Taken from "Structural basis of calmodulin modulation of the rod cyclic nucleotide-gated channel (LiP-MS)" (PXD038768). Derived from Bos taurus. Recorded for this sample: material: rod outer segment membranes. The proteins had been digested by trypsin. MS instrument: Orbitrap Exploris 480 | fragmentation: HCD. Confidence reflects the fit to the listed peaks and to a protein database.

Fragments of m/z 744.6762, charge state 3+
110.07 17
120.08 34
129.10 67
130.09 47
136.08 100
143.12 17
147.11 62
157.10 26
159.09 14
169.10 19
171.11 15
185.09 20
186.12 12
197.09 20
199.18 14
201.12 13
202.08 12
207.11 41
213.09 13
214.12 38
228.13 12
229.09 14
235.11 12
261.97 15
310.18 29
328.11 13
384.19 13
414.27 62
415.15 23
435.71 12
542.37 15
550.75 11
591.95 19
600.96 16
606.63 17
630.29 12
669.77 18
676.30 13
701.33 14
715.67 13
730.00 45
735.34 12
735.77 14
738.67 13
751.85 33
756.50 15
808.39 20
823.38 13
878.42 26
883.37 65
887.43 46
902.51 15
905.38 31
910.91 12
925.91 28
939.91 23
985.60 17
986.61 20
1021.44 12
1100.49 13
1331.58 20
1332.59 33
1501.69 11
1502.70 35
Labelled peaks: 147.11 -> y1, 310.18 -> y2, 1100.49 -> y9, 550.75 -> y9++, 715.67 -> y18+++, 185.09 -> b2, 415.15 -> b4, 905.38 -> b16++, 129.10 -> y1-H2O, 130.09 -> y1-NH3, 435.71 -> y7-H2O++, 808.39 -> y13-H2O++, 157.10 -> a2, 738.67 -> precursor-H2O+++, 328.11 -> int PDD, 136.08 -> imm. Y
Best candidate: SPDDPSRYITPDELANLYK with a calcium ion in place of two protons (+37.947 Da); the site is not settled (prob. 0.40)
Neutral mass: 2231.007 Da